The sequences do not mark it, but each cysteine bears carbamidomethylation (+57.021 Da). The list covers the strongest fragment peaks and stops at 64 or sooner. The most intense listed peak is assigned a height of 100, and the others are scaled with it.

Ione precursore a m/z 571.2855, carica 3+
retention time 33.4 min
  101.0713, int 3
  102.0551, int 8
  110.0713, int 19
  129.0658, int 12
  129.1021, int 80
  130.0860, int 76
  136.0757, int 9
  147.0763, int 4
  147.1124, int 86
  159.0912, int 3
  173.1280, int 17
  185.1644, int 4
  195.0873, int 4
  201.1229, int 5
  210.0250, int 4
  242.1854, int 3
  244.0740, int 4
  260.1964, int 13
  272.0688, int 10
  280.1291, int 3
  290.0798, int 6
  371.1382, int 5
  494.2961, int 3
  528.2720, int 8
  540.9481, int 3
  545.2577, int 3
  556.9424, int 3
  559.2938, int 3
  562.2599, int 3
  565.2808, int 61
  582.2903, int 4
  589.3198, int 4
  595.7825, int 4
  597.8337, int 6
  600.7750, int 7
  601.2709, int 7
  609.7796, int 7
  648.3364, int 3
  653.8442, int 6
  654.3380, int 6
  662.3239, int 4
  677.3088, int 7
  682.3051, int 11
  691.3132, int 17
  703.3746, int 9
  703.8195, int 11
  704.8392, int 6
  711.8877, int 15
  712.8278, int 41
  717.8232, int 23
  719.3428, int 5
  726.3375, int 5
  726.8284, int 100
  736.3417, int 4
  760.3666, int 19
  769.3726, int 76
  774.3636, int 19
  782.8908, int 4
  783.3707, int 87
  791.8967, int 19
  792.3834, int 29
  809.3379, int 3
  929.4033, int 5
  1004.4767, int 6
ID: ECVERSTAREYALK
Confidence in the match: near certain
Modifications: only the fixed ones
Molecular formula: C71H118N22O25S
Precursor mass error: -0.7 ppm
Intensity explained: 68%
Bond coverage: 8 of 13
From protein: Serine/threonine-protein kinase DCLK1 (DCLK1, O15075)
Position in protein: 406-419
Organism: Homo sapiens
Residues the ladder does not order: V3-E4, R5-R9
Fragment assignments: 102.06 is a1, 129.10 is y1-H2O, 130.09 is y1-NH3, 136.08 is immonium Y, 147.11 is y1, 242.19 is y2-H2O, 260.20 is y2, 272.07 is b2-H2O, 290.08 is b2, 371.14 is b3-H2O, 494.30 is y4, 528.27 is y13 3+, 545.26 is b9 2+, 565.28 is p-H2O 3+, 589.32 is y10-NH3 2+, 597.83 is y10 2+, 600.78 is b10-H2O 2+, 601.27 is b10-NH3 2+, 609.78 is b10 2+, 653.84 is y11-NH3 2+, 682.31 is b11-H2O 2+, 691.31 is b11 2+, 703.37 is y12-NH3 2+, 711.89 is y12 2+, 717.82 is b12-H2O 2+, 726.83 is b12 2+, 774.36 is b13-H2O 2+, 782.89 is y13-H2O 2+, 783.37 is b13 2+, 791.90 is y13 2+

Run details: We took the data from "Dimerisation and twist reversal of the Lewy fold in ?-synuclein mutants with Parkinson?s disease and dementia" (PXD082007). The sample comes from Homo sapiens. Sample conditions: material: brain; extract: sarkosyl-insoluble fraction; clinical group: Parkinson's disease; method: label-free LC-MS/MS, Q Exactive Plus. Peptides were produced with trypsin as the protease. For these spectra the fragmentation method was HCD.